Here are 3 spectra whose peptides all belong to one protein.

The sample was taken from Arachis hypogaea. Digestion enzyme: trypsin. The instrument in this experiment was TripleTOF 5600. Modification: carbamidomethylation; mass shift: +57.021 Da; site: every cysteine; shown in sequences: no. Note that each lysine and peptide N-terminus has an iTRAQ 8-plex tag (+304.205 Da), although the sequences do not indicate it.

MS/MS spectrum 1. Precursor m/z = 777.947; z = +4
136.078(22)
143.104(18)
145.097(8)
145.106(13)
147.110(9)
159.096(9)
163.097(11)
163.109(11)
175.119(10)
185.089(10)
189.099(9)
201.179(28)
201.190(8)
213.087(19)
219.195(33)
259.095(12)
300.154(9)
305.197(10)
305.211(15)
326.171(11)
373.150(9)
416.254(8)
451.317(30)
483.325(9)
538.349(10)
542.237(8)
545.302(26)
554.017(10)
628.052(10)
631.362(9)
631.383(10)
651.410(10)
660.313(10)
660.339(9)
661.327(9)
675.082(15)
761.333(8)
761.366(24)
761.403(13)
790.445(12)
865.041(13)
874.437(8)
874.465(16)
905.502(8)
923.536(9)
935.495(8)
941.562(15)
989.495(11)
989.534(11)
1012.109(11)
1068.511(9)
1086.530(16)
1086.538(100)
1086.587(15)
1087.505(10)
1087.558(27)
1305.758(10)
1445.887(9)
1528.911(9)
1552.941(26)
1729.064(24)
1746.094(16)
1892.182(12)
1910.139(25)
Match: KKFETLSYLPDLTDEQLR
How sure: confident
Assignments: 136.078: immonium Y; 175.119: y(1); 305.211: cleaved tag; 326.171: int. LPD; 416.254: y(3); 545.302: y(4); 554.017: b(6)(3+); 660.339: y(5); 675.082: b(9)(3+); 761.366: y(6); 865.041: b(7)-18(2+); 874.465: y(7); 989.495: y(8); 1012.109: b(9)(2+); 1068.511: y(9)-18; 1086.538: y(9); 1729.064: b(7)-18; 1910.139: b(8)

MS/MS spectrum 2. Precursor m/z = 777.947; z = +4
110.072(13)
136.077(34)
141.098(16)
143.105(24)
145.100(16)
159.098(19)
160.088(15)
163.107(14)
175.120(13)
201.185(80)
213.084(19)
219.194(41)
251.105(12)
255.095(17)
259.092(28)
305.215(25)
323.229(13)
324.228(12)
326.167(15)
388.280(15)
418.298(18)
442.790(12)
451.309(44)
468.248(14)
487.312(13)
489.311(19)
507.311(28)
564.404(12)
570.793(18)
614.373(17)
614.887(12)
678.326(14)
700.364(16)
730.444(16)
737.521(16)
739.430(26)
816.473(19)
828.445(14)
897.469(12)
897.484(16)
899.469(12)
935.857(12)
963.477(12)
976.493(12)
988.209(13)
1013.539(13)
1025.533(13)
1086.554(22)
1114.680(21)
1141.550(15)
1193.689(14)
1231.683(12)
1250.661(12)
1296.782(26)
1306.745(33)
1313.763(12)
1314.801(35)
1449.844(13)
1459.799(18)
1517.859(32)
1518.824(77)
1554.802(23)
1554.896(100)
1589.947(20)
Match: KFETLSYLPDLTDEQLRK
How sure: confident
Assignments: 136.077: immonium Y; 305.215: cleaved tag; 442.790: b(2)(2+); 451.309: y(1); 489.311: y(5)(2+); 507.311: b(3)(2+); 614.373: b(5)(2+); 737.521: b(1); 739.430: b(7)(2+); 816.473: y(11)(2+); 1114.680: b(4); 1193.689: y(7); 1296.782: b(6)-18; 1306.745: y(8); 1314.801: b(6); 1518.824: y(10); 1554.896: precursor(2+)

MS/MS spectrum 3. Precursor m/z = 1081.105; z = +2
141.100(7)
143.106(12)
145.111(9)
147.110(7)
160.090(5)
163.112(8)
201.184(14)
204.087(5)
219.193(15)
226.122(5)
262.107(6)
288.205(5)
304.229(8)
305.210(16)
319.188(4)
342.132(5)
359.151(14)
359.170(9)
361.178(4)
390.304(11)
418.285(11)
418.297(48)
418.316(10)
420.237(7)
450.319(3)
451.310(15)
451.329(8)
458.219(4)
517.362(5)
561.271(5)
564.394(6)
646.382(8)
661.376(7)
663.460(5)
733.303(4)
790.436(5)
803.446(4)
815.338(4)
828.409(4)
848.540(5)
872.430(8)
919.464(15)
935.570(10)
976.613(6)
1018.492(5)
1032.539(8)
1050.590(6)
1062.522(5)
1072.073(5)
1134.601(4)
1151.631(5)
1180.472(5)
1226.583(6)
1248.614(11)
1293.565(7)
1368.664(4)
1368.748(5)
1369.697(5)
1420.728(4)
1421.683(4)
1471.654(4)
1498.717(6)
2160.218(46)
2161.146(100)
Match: LPMFGCTDSGQVIK
How sure: confident
Assignments: 305.210: cleaved tag; 390.304: a(1); 418.297: b(1); 451.310: y(1); 564.394: y(2); 646.382: b(3); 663.460: y(3); 848.540: y(5); 872.430: y(13)(2+); 935.570: y(6); 1050.590: y(7); 1072.073: precursor-18(2+); 1134.601: y(8)-17; 1151.631: y(8); 1226.583: b(8); 1498.717: y(11)-17; 2161.146: precursor

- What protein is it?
  Ribulose bisphosphate carboxylase small subunit (rbcS, A0A075M506).

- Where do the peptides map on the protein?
  KKFETLSYLPDLTDEQLR (61-78), KFETLSYLPDLTDEQLRK (62-79), LPMFGCTDSGQVIK (123-136).

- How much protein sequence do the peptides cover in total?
  Covered residues: 33/160 (21%).